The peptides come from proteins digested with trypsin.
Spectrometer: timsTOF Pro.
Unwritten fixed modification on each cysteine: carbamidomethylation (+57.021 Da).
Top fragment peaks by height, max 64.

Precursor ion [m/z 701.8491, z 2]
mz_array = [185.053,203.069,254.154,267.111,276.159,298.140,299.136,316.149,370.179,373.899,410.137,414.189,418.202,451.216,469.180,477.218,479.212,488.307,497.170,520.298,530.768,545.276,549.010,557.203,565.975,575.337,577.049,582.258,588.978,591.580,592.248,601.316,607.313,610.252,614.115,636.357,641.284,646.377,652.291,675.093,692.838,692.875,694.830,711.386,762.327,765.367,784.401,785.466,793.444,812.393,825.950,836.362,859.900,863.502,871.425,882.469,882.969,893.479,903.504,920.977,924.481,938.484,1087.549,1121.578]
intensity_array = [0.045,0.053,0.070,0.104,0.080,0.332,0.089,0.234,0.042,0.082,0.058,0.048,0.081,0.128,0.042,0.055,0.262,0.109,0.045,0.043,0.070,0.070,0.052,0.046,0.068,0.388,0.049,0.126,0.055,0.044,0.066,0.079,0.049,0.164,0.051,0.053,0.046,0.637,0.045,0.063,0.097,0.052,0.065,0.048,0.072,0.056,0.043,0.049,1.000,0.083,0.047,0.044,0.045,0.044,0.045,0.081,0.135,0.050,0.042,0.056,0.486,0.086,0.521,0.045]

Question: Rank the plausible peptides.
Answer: DSIYMFASLVEK
Estimated probability: 0.99

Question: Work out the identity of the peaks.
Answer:
y2+	276.159
y4+	488.307
y5+	575.337
y6+	646.377
y7+	793.444
y8+	924.481
y9+	1087.549
b2+	203.069
b3+	316.149
b4+	479.212
b5+	610.252
b2-H2O+	185.053
b3-H2O+	298.140
b5-H2O+	592.248
a4+	451.216
a5+	582.258
parent-H2O++	692.838